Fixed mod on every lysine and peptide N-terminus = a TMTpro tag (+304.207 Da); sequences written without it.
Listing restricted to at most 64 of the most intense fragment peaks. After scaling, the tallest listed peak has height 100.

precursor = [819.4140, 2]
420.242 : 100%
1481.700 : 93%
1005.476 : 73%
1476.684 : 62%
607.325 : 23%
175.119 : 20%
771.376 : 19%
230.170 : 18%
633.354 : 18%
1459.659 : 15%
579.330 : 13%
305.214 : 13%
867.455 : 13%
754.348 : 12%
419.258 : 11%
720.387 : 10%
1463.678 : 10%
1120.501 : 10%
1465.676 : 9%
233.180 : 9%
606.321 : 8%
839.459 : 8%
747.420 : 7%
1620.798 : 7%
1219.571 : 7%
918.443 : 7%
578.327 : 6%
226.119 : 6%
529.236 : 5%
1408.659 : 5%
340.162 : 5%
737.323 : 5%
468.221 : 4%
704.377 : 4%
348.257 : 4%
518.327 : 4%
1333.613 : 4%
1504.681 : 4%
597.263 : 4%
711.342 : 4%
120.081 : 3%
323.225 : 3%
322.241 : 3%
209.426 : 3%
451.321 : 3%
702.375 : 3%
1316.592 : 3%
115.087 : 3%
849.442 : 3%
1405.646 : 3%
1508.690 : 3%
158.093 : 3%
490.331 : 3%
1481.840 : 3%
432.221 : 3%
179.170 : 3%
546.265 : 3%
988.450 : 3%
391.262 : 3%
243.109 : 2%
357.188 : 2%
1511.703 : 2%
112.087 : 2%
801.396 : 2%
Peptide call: NVDSFPQNQER
Confidence: confident
Alternative assignments: -
Modified residues: only the fixed ones
Monoisotopic mass: 1636.8130 Da
Bonds covered: 8 of 10
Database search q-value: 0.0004
Observed mass: 1636.813 Da
Ion assignments:
420.242 : 100% = n/a
1481.700 : 93% = n/a
1005.476 : 73% = y8
1476.684 : 62% = n/a
607.325 : 23% = n/a
175.119 : 20% = y1
771.376 : 19% = y6
230.170 : 18% = n/a
633.354 : 18% = b3
1459.659 : 15% = n/a
579.330 : 13% = n/a
305.214 : 13% = intact tag
867.455 : 13% = b5
754.348 : 12% = y6-NH3
419.258 : 11% = b1
720.387 : 10% = b4
1463.678 : 10% = n/a
1120.501 : 10% = y9
1465.676 : 9% = n/a
233.180 : 9% = n/a
606.321 : 8% = n/a
839.459 : 8% = a5
747.420 : 7% = n/a
1620.798 : 7% = n/a
1219.571 : 7% = y10
918.443 : 7% = y7
578.327 : 6% = n/a
226.119 : 6% = n/a
529.236 : 5% = y4-NH3
1408.659 : 5% = n/a
340.162 : 5% = internal PQN
737.323 : 5% = n/a
468.221 : 4% = internal PQNQ
704.377 : 4% = n/a
348.257 : 4% = n/a
518.327 : 4% = b2
1333.613 : 4% = n/a
1504.681 : 4% = n/a
597.263 : 4% = internal PQNQE
711.342 : 4% = n/a
120.081 : 3% = imm. F
323.225 : 3% = n/a
322.241 : 3% = n/a
209.426 : 3% = n/a
451.321 : 3% = n/a
702.375 : 3% = b4-H2O
1316.592 : 3% = n/a
115.087 : 3% = n/a
849.442 : 3% = b5-H2O
1405.646 : 3% = n/a
1508.690 : 3% = n/a
158.093 : 3% = y1-NH3
490.331 : 3% = a2
1481.840 : 3% = n/a
432.221 : 3% = y3
179.170 : 3% = n/a
546.265 : 3% = y4
988.450 : 3% = y8-NH3
391.262 : 3% = a1
243.109 : 2% = n/a
357.188 : 2% = n/a
1511.703 : 2% = n/a
112.087 : 2% = imm. R-NH3
801.396 : 2% = n/a

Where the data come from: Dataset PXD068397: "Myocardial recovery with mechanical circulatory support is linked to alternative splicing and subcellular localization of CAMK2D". Sample: Homo sapiens. Digestion enzyme: trypsin. Note that the instrument was Q Exactive HF-X. Multiply charged fragments may be listed at their singly charged m/z, since the data were charge-deconvoluted.